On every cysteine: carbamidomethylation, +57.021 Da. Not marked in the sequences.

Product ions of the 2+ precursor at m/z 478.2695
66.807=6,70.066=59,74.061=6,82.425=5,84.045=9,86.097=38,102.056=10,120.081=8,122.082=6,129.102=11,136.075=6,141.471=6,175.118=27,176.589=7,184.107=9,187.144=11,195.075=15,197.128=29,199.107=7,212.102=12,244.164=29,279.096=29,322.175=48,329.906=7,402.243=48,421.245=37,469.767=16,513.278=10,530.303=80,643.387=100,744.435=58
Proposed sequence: NPTLQNLR
Posterior probability: 0.99
Mods: none; Formula: C40H70N14O13; Precursor error: -0.2 ppm; Cleavages seen: 6 of 7; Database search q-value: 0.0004; Protein's organism: Paramecium tetraurelia; Residues whose order the peaks leave open: N6-L7
Fragment ions:
y5 643.39
y4 530.30
Imm-P 70.07
y6 744.44
y3 402.24
Imm-L/I 86.10
y7++ 421.25
y1 175.12
b2-NH3 195.08
b2 212.10
y4-NH3 513.28
Imm-Q-NH3 84.05
a2 184.11
internal PT 199.11
Imm-T 74.06

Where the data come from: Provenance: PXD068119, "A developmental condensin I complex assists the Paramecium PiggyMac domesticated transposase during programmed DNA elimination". Organism(s): Paramecium tetraurelia. The study asks how the Paramecium PiggyMac (Pgm) domesticated transposase and its PgmL partners are targeted during programmed DNA elimination. Proximity labelling proteomes of Pgm and PgmL4a revealed condensin I subunits, and immunoprecipitations of a developmental condensin tested its physical links to the cleavage machinery. The peptides result from digestion with trypsin. Acquisition was done on timsTOF Pro 2.